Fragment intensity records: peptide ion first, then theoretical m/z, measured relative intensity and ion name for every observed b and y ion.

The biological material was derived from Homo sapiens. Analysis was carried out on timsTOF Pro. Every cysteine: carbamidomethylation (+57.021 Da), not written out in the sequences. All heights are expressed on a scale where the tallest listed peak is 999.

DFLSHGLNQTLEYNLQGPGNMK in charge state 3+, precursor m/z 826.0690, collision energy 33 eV
278.153 : 358 "y2" / 366.179 : 518 "y7++"
376.187 : 523 "b3" / 392.196 : 721 "y3"
442.717 : 566 "b8++" / 506.746 : 518 "b9++"
546.270 : 609 "y5" / 557.270 : 652 "b10++"
561.274 : 422 "y10++" / 600.278 : 411 "b5"
603.292 : 999 "y6" / 613.812 : 572 "b11++"
657.299 : 636 "b6" / 678.333 : 438 "b12++"
682.337 : 486 "y12++" / 731.350 : 123 "y7"
759.865 : 417 "b13++" / 770.383 : 486 "b7"
816.886 : 315 "b14++" / 844.435 : 401 "y8"
873.428 : 358 "b15++" / 884.426 : 246 "b8"
937.458 : 272 "b16++" / 938.965 : 534 "y17++"
958.477 : 604 "y9" / 965.968 : 272 "b17++"
1012.485 : 385 "b9" / 1043.005 : 460 "b19++"
1113.532 : 118 "b10" / 1121.541 : 176 "y10"
1250.583 : 134 "y11" / 1355.659 : 214 "b12"
1363.667 : 272 "y12" / 1632.765 : 240 "b14"

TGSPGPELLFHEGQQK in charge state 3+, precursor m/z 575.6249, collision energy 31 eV
363.680 : 564 "y6++" / 400.183 : 341 "b5"
460.251 : 341 "y4" / 493.756 : 588 "y8++"
497.235 : 405 "b6" / 550.298 : 382 "y9++"
589.294 : 558 "y5" / 614.820 : 470 "y10++"
663.346 : 999 "y11++" / 691.857 : 488 "y12++"
726.353 : 323 "y6" / 739.362 : 464 "b8"
740.383 : 247 "y13++" / 812.410 : 546 "y15++"
873.421 : 470 "y7" / 986.505 : 799 "y8"
1099.589 : 212 "y9" / 1382.706 : 282 "y12"

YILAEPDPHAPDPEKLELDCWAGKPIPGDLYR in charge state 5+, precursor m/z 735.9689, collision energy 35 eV
277.155 : 583 "b2" / 338.182 : 341 "y2"
360.687 : 958 "y6++" / 390.239 : 774 "b3"
451.266 : 774 "y3" / 461.276 : 608 "b4"
465.756 : 999 "y8++" / 529.803 : 682 "y9++"
558.314 : 708 "y10++" / 590.318 : 441 "b5"
593.833 : 849 "y11++" / 623.315 : 699 "y5"
660.317 : 633 "b12++" / 686.872 : 958 "y12++"
687.371 : 782 "b6" / 720.367 : 816 "y6"
773.365 : 533 "b14++" / 824.401 : 708 "y14++"
833.452 : 475 "y7" / 899.451 : 558 "b8"
930.504 : 583 "y8" / 945.464 : 716 "y16++"
1058.599 : 216 "y9" / 1115.621 : 158 "y10"
1152.546 : 341 "b20++" / 1179.102 : 316 "y20++"
1236.615 : 924 "y21++" / 1245.586 : 591 "b21++"
1319.627 : 333 "b12"

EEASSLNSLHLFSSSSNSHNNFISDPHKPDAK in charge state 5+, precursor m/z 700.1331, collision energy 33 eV
218.150 : 835 "y2" / 396.722 : 922 "y7++"
430.230 : 705 "y4" / 497.751 : 999 "y9++"
558.325 : 359 "y5" / 695.383 : 223 "y6"
792.436 : 511 "y7" / 795.376 : 646 "b15++"
810.400 : 264 "y14++" / 994.495 : 658 "y9"
1107.579 : 118 "y10" / 1158.536 : 570 "y21++"

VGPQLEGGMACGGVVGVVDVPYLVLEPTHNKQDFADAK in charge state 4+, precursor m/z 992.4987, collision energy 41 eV
495.293 : 378 "b5" / 551.282 : 235 "y5"
624.335 : 549 "b6" / 738.378 : 478 "b8"
794.368 : 528 "y7" / 869.419 : 350 "b9"
913.476 : 507 "y16++" / 940.456 : 542 "b10"
1036.506 : 500 "y9" / 1043.534 : 414 "y18++"
1150.582 : 642 "y20++" / 1200.116 : 193 "y21++"
1249.650 : 364 "y22++" / 1278.161 : 999 "y23++"
1327.695 : 321 "y24++" / 1371.665 : 335 "y12"